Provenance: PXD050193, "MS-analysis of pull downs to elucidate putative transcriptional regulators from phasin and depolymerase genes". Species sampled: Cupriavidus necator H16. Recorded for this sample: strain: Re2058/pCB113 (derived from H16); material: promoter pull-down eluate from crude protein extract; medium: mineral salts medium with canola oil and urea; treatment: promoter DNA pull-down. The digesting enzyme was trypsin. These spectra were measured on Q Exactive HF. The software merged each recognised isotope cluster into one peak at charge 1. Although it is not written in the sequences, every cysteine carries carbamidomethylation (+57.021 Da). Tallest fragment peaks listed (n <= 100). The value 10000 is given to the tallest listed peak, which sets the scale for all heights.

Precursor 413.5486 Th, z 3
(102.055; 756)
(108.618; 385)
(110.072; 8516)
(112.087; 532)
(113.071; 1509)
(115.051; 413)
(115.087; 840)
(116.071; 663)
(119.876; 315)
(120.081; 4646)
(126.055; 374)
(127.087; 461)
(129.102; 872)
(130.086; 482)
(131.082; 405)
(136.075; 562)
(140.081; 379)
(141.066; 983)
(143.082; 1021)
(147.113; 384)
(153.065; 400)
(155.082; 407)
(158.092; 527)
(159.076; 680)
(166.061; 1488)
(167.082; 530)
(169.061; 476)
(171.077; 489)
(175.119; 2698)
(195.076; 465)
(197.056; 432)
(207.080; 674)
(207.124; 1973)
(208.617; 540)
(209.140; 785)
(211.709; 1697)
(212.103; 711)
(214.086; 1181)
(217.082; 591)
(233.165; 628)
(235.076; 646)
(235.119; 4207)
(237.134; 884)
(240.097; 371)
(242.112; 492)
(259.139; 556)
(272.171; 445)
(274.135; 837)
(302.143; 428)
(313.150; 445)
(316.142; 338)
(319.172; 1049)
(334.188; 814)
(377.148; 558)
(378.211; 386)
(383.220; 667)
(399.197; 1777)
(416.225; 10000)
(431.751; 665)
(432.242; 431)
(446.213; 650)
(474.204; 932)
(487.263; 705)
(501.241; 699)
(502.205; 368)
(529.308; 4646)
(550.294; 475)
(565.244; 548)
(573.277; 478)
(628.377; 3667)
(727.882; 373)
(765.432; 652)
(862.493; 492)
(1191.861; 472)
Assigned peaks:
175.119	y1
319.172	y3
416.225	y4
208.617	y4(2+)
529.308	y5
628.377	y6
765.432	y7
383.220	y7(2+)
862.493	y8
431.751	y8(2+)
235.076	b2
377.148	b4
474.204	b5
158.092	y1-17
302.143	y3-17
399.197	y4-17
171.077	b2-64
242.112	b3-64
313.150	b4-64
207.080	a2
115.087	int(AA-28)
127.087	int(PG-28)
131.082	int(SA-28)
141.066	int(SA-18)
143.082	int(AA)
155.082	int(PG)
159.076	int(SA)
207.124	int(PH-28)
209.140	int(HV-28)
235.119	int(PH)
237.134	int(HV)
334.188	int(PHV)
110.072	Imm-H
112.087	Imm-R-17
Ranking:
1. M[Oxidation]SAAPHVLPGSR	99%
Mods: oxidation on M1; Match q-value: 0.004; Protein: Acetyl-CoA acetyltransferase (phaA, P14611); Protein's organism: Cupriavidus necator; Observed mass: 1237.624 Da